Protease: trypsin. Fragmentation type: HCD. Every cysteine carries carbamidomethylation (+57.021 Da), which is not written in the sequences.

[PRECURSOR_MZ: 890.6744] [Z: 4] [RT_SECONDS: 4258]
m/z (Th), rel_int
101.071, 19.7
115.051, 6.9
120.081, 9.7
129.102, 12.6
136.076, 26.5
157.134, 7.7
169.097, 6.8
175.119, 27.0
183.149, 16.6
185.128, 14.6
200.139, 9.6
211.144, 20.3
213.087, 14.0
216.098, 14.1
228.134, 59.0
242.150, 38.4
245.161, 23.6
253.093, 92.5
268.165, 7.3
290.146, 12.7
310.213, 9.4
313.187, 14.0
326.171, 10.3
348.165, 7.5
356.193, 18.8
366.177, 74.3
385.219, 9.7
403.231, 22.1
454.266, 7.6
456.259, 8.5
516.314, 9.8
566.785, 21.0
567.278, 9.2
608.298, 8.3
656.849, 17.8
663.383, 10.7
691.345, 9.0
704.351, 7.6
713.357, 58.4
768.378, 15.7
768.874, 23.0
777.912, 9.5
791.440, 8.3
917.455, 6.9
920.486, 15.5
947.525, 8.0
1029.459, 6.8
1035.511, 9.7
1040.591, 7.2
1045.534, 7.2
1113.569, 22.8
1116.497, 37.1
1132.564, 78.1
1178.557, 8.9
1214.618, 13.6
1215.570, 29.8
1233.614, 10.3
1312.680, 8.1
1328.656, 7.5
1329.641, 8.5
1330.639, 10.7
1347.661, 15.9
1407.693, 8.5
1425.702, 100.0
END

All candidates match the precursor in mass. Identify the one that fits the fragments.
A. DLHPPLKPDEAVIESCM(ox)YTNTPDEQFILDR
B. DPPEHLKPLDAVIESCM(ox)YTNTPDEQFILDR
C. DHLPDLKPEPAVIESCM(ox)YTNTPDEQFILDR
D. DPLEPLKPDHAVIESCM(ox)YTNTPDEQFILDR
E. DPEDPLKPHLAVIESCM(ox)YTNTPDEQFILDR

The answer is C.

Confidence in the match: 0.99
Peak labels:
m/z 175.119: y1 +R
m/z 290.146: y2 +D
m/z 403.231: y3 +L
m/z 516.314: y4 +I
m/z 663.383: y5 +F
m/z 791.440: y6 +Q
m/z 920.486: y7 +E
m/z 1035.511: y8 +D
m/z 1132.564: y9 +P
m/z 566.785: y9++
m/z 1233.614: y10 +T
m/z 1347.661: y11 +N
m/z 253.093: b2 +DH
m/z 366.177: b3 +L
m/z 691.345: b6 +PDL
m/z 1045.534: b9 +KPE
m/z 1312.680: b12 +PAV
m/z 656.849: b12++
m/z 777.912: b14++ +IE
m/z 385.219: y3-H2O
m/z 608.298: y10-H2O++
m/z 1329.641: y11-H2O
m/z 1330.639: y11-NH3
m/z 348.165: b3-H2O
m/z 169.097: int(PA)
m/z 183.149: int(LP-CO)
m/z 211.144: int(LP)
m/z 213.087: int(PD)
m/z 216.098: int(TN)
m/z 268.165: int(PAV)
m/z 326.171: int(LPD)
m/z 454.266: int(PDLK)
m/z 101.071: imm Q
m/z 120.081: imm F
m/z 136.076: imm Y